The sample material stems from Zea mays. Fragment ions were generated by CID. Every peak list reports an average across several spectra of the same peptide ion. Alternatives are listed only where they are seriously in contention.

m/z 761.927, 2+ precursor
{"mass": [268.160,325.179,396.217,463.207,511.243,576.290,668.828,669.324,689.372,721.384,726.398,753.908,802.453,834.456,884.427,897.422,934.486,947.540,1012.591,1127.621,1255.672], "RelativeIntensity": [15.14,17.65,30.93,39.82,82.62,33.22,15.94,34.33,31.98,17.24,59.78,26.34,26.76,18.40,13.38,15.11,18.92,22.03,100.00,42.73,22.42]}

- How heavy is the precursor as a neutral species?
  1521.839 Da, calculated as (m/z − 1.00728) × 2.

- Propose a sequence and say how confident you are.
  APVQDPILLLN[+0.9840]GSGK
Confidence: near certain
Other contenders: none found

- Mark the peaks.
  b3 268.160; int PVQ 325.179; b4 396.217; y5 463.207; b5 511.243; y6 576.290; y7 689.372; b7 721.384; y14++ 726.398; y8 802.453; b8 834.456; b9 947.540; y10 1012.591; y11 1127.621; y12 1255.672

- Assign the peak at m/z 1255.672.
  m/z: 1255.672 | Ion: y12 | Description: the last 12 residues (QDPILLLNGSGK), charge 1+